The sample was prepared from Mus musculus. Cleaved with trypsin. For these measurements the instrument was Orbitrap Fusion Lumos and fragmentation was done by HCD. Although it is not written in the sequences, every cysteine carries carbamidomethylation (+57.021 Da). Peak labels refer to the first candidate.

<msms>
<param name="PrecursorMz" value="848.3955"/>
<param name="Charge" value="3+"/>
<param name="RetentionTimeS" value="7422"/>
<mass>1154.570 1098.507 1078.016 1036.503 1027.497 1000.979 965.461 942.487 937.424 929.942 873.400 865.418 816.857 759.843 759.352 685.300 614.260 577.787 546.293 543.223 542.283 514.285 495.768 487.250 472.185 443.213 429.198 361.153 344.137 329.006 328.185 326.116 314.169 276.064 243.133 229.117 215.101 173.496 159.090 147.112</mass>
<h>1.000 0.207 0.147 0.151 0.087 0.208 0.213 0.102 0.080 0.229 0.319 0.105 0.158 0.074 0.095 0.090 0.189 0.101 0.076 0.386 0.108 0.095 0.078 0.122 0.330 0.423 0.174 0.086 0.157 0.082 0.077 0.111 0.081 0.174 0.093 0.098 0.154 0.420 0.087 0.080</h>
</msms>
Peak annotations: 147.112 y1 +K, 865.418 y8, 759.352 y14(2+), 816.857 y15(2+) +D, 873.400 y16(2+) +L, 929.942 y17(2+) +I, 965.461 y18(2+) +A, 1000.979 y19(2+) +A, 1036.503 y20(2+) +A, 361.153 b3 +CSL, 472.185 b4 +Q(-nh3), 543.223 b5 +A, 614.260 b6 +A, 685.300 b7 +A, 1027.497 y20-H2O(2+)
Putative peptide: CSLQ(-nh3)AAAILDANDSHQTDTSSQVK [35%]